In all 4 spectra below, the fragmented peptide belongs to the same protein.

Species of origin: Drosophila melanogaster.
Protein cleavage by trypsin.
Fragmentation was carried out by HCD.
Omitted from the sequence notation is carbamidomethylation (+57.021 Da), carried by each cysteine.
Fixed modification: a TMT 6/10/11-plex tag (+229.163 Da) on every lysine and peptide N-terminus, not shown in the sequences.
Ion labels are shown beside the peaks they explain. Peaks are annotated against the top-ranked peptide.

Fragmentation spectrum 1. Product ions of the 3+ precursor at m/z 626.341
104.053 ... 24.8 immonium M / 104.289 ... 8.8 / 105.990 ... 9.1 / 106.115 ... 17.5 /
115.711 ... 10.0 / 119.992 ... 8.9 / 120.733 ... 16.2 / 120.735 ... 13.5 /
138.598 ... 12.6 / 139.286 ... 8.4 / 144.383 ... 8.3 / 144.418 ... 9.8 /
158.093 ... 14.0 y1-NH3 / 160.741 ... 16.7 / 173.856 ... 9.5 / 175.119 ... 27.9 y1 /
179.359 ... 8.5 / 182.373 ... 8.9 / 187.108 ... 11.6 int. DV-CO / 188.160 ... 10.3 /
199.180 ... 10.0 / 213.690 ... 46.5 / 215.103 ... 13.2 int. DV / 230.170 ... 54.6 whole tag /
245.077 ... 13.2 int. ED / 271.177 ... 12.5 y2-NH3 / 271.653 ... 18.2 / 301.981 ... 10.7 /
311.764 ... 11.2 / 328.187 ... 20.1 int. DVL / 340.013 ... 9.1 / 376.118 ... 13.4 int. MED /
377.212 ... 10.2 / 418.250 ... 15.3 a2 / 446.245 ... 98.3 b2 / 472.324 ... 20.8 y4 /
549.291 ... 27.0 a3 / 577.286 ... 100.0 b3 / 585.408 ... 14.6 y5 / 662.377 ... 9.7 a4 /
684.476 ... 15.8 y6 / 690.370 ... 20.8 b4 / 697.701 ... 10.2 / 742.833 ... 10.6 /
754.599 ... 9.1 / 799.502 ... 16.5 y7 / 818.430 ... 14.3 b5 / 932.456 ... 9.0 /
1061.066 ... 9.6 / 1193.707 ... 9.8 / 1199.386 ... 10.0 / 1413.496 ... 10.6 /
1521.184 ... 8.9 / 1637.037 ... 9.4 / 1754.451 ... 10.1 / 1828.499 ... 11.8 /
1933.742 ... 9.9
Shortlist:
1) SEMIQMEDVLALIR - 99%

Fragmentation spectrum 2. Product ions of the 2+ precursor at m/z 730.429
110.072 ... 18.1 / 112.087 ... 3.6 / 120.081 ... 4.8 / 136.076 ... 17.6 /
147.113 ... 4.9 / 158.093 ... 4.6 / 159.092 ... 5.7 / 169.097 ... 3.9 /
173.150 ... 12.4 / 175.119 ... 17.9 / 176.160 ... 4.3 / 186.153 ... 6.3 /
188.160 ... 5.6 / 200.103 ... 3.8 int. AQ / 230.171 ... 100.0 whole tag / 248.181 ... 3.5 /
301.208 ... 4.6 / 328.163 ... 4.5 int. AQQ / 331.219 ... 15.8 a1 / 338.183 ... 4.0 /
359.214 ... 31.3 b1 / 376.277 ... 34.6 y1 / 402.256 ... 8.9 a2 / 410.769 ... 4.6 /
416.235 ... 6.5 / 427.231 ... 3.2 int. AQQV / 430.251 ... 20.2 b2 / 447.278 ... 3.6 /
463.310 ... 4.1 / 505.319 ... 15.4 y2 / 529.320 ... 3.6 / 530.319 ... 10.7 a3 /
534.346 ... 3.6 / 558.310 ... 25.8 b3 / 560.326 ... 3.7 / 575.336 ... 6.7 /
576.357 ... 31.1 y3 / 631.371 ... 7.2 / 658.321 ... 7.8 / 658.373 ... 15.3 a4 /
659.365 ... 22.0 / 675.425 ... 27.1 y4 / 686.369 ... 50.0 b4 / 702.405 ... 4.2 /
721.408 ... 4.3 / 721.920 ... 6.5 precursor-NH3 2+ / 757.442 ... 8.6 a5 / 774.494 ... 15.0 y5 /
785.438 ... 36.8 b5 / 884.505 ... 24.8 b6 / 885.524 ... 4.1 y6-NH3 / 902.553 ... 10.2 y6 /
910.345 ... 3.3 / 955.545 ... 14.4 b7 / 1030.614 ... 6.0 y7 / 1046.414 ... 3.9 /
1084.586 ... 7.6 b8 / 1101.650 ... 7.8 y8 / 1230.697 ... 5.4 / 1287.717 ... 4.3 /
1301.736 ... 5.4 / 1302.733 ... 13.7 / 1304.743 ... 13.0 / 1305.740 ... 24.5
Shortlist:
1) EAQQVVAEK - 99%

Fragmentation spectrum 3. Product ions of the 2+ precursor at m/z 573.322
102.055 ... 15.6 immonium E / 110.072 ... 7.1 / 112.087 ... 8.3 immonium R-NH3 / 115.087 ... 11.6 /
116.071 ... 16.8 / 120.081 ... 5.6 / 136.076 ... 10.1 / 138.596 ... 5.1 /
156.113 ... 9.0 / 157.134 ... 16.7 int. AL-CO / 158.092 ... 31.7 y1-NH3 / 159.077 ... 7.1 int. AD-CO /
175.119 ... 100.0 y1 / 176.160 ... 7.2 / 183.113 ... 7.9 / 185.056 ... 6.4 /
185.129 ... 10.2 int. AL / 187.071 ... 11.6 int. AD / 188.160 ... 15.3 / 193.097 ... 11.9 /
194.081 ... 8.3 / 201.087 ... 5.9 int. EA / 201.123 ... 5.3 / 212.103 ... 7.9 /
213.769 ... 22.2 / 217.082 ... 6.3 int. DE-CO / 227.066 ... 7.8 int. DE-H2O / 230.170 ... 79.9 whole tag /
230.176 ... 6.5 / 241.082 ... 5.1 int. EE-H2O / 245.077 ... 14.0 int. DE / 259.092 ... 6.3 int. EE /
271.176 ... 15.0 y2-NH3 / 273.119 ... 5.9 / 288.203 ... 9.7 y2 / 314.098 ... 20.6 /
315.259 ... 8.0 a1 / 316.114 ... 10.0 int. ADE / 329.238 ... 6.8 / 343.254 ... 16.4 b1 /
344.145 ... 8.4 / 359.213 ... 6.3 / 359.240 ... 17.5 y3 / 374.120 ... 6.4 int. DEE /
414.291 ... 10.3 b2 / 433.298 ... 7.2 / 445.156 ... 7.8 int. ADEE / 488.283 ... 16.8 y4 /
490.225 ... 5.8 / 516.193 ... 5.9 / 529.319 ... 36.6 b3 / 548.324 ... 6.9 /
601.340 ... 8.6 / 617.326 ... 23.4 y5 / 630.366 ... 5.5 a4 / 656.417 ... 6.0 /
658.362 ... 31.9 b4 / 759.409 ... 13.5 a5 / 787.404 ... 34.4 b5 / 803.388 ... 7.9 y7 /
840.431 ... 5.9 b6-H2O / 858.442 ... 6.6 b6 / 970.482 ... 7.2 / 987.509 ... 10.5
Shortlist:
1) LADEEALR - 99%

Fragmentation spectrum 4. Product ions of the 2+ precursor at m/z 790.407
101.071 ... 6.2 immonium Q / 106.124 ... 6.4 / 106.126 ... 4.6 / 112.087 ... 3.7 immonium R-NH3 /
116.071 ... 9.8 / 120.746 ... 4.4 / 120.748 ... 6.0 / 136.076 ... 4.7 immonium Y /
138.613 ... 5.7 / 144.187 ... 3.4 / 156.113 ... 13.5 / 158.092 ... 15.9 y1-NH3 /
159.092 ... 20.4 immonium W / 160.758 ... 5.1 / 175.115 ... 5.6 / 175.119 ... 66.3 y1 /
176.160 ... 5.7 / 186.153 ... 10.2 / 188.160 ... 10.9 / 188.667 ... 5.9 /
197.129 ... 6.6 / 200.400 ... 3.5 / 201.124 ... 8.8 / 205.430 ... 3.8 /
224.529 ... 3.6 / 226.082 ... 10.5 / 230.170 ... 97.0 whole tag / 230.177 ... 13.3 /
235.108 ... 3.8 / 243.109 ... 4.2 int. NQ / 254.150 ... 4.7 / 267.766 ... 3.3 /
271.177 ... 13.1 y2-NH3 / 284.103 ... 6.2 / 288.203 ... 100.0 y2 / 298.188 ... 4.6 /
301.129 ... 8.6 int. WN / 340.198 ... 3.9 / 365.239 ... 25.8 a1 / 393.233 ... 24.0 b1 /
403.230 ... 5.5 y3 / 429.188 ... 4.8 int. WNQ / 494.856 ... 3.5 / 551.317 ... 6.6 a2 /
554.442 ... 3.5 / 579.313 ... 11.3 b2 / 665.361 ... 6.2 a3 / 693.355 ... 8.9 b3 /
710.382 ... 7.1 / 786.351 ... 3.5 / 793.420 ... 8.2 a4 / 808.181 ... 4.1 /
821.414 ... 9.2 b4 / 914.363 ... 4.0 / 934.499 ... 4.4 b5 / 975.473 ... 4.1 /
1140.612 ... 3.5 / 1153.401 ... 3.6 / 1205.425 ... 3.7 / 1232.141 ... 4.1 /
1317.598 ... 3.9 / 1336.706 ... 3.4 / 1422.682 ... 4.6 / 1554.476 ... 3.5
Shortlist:
1) YWNQLNEDIR - 99%

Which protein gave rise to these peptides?
E3 ubiquitin-protein ligase Bre1 (Bre1, Q9VRP9).

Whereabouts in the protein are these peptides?
YWNQLNEDIR (95-104), SEMIQMEDVLALIR (452-465), LADEEALR (740-747), EAQQVVAEK (928-936).

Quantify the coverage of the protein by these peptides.
4% of the protein: 41 of 1044 residues.